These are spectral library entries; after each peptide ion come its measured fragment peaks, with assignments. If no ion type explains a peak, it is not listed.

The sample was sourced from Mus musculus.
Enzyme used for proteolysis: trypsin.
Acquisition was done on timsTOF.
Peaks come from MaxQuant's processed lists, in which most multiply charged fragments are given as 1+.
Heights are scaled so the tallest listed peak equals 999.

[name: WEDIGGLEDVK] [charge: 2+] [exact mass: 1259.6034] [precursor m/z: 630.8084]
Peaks
102.056:77 (imm. E)
129.103:218 (y1-H2O)
130.086:103 (y1-NH3)
147.113:240 (y1)
159.092:999 (imm. W)
228.135:92 (internal IGG)
246.182:271 (y2)
288.135:202 (a2)
316.129:199 (b2)
361.209:107 (y3)
431.159:209 (b3)
490.253:84 (y4)
660.357:107 (y6)
717.379:576 (y7)
830.464:236 (y8)
945.491:534 (y9)
1056.530:102 (y10-H2O)
1074.534:241 (y10)
//
Confidence: secure, 99%

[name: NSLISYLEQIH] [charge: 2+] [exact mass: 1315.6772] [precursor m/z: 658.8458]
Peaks
101.071:185 (imm. Q)
102.056:162 (imm. E)
110.072:370 (imm. H)
136.076:385 (imm. Y)
156.077:535 (y1)
174.087:249 (a2)
184.072:103 (b2-H2O)
202.082:553 (b2)
287.171:166 (a3)
297.156:366 (b3-H2O)
315.166:999 (b3)
364.188:110 (internal ISY)
371.192:203 (internal LEQ)
493.230:123 (internal SYLE)
526.262:142 (y4)
639.346:163 (y5)
802.409:149 (y6)
889.438:481 (y7)
1002.522:213 (y8)
//
Confidence: secure, 99%

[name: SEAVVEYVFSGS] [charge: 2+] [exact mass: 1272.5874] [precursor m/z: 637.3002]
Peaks
102.055:95 (imm. E)
106.050:195 (y1)
120.081:999 (imm. F)
136.076:577 (imm. Y)
143.118:187 (internal AV-CO)
145.061:283 (y2-H2O)
163.071:159 (y2)
171.113:96 (internal AV)
189.087:153 (a2)
201.124:109 (internal VE-CO)
207.113:70 (internal FS-CO)
217.081:275 (b2)
229.118:90 (internal VE)
232.093:196 (y3-H2O)
235.106:164 (internal FS)
235.144:41 (internal YV-CO)
247.144:46 (internal VF)
250.103:159 (y3)
263.140:95 (internal YV)
270.179:56 (internal AVV)
288.119:406 (b3)
293.113:43 (internal EY)
359.195:62 (a4)
369.177:53 (b4-H2O)
379.160:120 (y4-H2O)
387.188:157 (b4)
392.181:113 (internal VEY)
397.171:109 (y4)
778.363:64 (b7)
//
Confidence: secure, 99%